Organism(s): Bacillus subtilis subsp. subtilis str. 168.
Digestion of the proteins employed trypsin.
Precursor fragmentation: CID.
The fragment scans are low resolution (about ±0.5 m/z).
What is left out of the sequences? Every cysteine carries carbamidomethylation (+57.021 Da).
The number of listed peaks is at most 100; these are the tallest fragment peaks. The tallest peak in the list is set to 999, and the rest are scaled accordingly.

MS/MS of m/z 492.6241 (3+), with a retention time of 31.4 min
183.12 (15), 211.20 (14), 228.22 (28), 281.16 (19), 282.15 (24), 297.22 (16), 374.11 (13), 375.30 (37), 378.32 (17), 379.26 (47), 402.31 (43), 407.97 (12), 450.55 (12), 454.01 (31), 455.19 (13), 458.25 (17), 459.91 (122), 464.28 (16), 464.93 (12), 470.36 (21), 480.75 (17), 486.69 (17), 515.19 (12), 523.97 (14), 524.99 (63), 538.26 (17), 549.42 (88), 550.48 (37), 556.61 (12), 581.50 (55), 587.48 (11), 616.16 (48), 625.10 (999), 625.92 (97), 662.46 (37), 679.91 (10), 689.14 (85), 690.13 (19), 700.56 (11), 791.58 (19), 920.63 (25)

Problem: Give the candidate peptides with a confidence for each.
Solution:
1. VKSLKEELFNLR [high, 99%]

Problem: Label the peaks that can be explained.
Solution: b2 = 228.22, y3 = 402.31, y11³⁺ = 459.91, y8²⁺ = 524.99, y4 = 549.42, y4 13C = 550.48, y9²⁺ = 581.50, y10-H2O²⁺ = 616.16, y10²⁺ = 625.10, y5 = 662.46, y11²⁺ = 689.14, y7 = 920.63

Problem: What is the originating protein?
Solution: Large ribosomal subunit protein uL29 (rpmC, P12873), residues 18 to 29.

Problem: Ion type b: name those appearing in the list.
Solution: b2.

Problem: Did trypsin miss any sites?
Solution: 2; cleavage was missed after K2 and K5.

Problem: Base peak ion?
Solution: The ion y10²⁺ accounts for m/z 625.10: the last 10 residues (SLKEELFNLR), charge 2+.